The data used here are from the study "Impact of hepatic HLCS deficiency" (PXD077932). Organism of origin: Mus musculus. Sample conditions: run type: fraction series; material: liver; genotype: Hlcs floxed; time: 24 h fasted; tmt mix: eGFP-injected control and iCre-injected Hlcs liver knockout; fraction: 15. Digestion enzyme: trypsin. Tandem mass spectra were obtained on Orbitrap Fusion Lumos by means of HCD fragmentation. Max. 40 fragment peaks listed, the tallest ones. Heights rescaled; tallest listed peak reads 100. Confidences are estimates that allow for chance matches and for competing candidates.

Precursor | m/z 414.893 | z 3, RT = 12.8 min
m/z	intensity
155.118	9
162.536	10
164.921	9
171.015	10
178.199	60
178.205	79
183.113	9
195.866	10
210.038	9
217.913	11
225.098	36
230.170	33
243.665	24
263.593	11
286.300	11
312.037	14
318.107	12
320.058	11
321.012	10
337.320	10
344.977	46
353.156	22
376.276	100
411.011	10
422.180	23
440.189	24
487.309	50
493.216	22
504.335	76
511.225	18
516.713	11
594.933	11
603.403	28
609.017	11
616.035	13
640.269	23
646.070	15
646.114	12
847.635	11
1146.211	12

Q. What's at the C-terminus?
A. It is lysine (K).

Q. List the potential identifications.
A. HSGASAEVQK(tmt)
P(correct): 99%

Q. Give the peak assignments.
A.
376.28 → y1
504.34 → y2
487.31 → y2-NH3
225.10 → b2
230.17 → tag ion
603.40 → y3
440.19 → b5
640.27 → b7
422.18 → b5-H2O
493.22 → b6-H2O
353.16 → b4
511.23 → b6

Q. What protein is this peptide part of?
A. DnaJ homolog subfamily C member 7 (Dnajc7, Q9QYI3), residues 413 to 422.

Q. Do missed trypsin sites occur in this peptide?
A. Count: 0.

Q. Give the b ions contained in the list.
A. b2, b4, b5, b6 and b7.